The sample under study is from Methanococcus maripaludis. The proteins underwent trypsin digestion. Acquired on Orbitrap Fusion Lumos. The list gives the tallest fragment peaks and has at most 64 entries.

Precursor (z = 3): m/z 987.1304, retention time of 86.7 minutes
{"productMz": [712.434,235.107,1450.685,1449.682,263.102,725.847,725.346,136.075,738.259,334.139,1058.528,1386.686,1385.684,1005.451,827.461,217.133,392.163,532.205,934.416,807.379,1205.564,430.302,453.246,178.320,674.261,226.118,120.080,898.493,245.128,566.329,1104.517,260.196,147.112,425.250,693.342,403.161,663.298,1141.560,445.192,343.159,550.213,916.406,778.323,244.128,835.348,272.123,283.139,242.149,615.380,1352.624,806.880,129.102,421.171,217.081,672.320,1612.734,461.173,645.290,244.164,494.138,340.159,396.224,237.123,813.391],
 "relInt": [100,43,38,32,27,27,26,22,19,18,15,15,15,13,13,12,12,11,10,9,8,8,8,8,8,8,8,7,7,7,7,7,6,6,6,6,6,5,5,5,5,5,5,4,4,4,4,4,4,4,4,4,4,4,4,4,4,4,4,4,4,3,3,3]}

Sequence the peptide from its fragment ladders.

A neutral mass of 2958.369 Da follows from the precursor at m/z 987.1304 with charge 3+.

The y series is read from the C-terminus and starts from water plus a proton (19.018):
y1 147.112: +128.094 = K
y2 260.196: +113.084 = L/I
y4 430.302: +170.106 = a mass that would fit A + V, or G + L/I
y6 615.380: +185.078 = a mass that would fit A + N, or G + Q
y7 712.434: +97.054 = P
y8 827.461: +115.027 = D
y9 898.493: +71.032 = A
y10 1058.528: +160.035 = C(+57.02)
y11 1205.564: +147.036 = M(+15.99)
y12 1352.624: +147.060 = F
y13 1449.682: +97.058 = P
y14 1612.734: +163.052 = Y
Subtract the last y ion from the whole peptide (MH+): 1346.64 = a gap (residues unknown)

b series | from N-terminus | start H+ (1.007):
b2 263.102: +262.095 = a mass that would fit D + F, or M + M
b3 334.139: +71.037 = A
b4 421.171: +87.032 = S
b5 550.213: +129.042 = E
b6 663.298: +113.085 = L/I
b7 778.323: +115.025 = D
b8 835.348: +57.025 = G
b9 934.416: +99.068 = V
b10 1005.451: +71.035 = A
b11 1104.517: +99.066 = V

Across the two ladders, b 1104.517 to the complement of y 1612.734: 243.13 = a mass that would fit D + K, or R + S

Partial sequence: [262.095]ASELDGVAV[243.13]YPFM[+15.9949]C[+57.0215]ADP[185.078][170.106]LK. Each L may be isoleucine.

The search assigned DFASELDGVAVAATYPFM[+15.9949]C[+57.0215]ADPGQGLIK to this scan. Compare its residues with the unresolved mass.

262.095 Da is DF, whose residues add up to 262.095.
243.13 Da is AAT, whose residues add up to 243.122.
185.078 Da is GQ, whose residues add up to 185.080.
170.106 Da is GL, whose residues add up to 170.106.
Its calculated mass is 2958.378 Da, and the precursor gives 2958.369.

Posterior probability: 99%
Labelled peaks: Imm-F = 120.080, y1-H2O = 129.102, Imm-Y = 136.075, y1 = 147.112, int SE = 217.081, int PF-CO = 217.133, int AAT-H2O = 226.118, a2 = 235.107, int AVA = 242.149, int AAT = 244.128, int PF = 245.128, y2 = 260.196, b2 = 263.102, int DGV = 272.123, int PGQ = 283.139, b3 = 334.139, int PGQG = 340.159, int DGVA = 343.159, int PFM[+15.9949] = 392.163, b4-H2O = 403.161, b4 = 421.171, y4 = 430.302, int SELD = 445.192, int PGQGL = 453.246, int M[+15.9949]C[+57.0215]AD = 494.138, b5-H2O = 532.205, b5 = 550.213, int PGQGLI = 566.329, y6 = 615.380, b6-H2O = 645.290, b6 = 663.298, y13-CH4SO²⁺ = 693.342, y7 = 712.434, y13²⁺ = 725.346, y13²⁺ 13C = 725.847, int PFM[+15.9949]C[+57.0215]AD = 738.259, b7 = 778.323, y14²⁺ = 806.880, y8 = 827.461, b8 = 835.348, y9 = 898.493, b9-H2O = 916.406, b9 = 934.416, b10 = 1005.451, y10 = 1058.528, b11 = 1104.517, y11-CH4SO = 1141.560, y11 = 1205.564, y12 = 1352.624, y13-CH4SO = 1385.684, y13-CH4SO 13C = 1386.686, y13 = 1449.682, y13 13C = 1450.685, y14 = 1612.734